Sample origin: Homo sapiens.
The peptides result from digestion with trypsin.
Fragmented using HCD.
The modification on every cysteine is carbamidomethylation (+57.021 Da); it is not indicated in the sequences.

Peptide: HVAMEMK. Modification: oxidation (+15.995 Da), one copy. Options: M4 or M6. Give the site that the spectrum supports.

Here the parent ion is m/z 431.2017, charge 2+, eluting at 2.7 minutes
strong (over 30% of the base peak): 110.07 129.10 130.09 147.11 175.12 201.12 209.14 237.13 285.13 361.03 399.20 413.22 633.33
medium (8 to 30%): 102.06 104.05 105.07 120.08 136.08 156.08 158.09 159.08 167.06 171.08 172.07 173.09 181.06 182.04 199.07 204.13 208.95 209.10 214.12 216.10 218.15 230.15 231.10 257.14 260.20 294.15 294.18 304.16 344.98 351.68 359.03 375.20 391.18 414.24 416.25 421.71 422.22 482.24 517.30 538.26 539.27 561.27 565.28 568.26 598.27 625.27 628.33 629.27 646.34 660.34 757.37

Ion(s) y2 at 294.15 and b5 at 568.26: match for M6, no match for M4. The answer is M6, corresponding to HVAMEM[Oxidation]K.

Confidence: 0.95
Peak annotations:
ion	m/z
imm(E)	102.06
imm(M)	104.05
imm(H)	110.07
y1-H2O	129.10
y1-NH3	130.09
y1	147.11
a2	209.14
y2-CH4SO	230.15
b2	237.13
y2	294.15
y5-CH4SO	561.27
b5	568.26
y5	625.27
y6-CH4SO	660.34